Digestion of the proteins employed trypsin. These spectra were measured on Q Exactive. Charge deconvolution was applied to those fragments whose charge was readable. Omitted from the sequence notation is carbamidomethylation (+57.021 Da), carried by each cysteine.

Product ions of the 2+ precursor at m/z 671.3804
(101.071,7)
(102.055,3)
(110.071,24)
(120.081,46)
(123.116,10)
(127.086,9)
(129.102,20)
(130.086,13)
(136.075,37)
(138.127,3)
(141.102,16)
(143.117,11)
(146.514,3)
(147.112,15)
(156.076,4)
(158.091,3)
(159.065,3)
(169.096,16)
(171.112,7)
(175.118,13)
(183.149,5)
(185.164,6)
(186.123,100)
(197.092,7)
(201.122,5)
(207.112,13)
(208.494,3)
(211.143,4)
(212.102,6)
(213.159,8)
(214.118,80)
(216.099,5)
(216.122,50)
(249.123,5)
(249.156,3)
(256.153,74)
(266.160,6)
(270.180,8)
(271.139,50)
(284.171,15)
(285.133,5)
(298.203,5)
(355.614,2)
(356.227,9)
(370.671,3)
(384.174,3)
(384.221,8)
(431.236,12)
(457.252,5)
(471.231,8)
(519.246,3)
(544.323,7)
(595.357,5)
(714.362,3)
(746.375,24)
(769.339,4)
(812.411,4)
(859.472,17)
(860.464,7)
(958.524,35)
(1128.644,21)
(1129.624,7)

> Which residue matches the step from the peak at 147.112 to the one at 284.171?
The difference is 137.059, which corresponds to histidine (H), residue mass 137.059.

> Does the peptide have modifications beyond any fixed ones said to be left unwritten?
No, none.

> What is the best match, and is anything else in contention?
NVGLVLSDIFHK
Confidence: 99%
Other candidates: none found

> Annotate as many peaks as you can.
- y1, 147.112
- y2, 284.171
- y3, 431.236
- y4, 544.323
- y6, 746.375
- y7, 859.472
- y8, 958.524
- y10, 1128.644
- b2, 214.118
- b3, 271.139
- b4, 384.221
- y1-18, 129.102
- y1-17, 130.086
- y2-18, 266.160
- b2-17, 197.092
- a2, 186.123
- a4, 356.227
- int(GL-28), 143.117
- int(GL), 171.112
- int(LV-28), 185.164
- int(LS), 201.122
- int(LV), 213.159
- int(VGL), 270.180
- int(FH), 285.133
- imm. H, 110.071
- imm. F, 120.081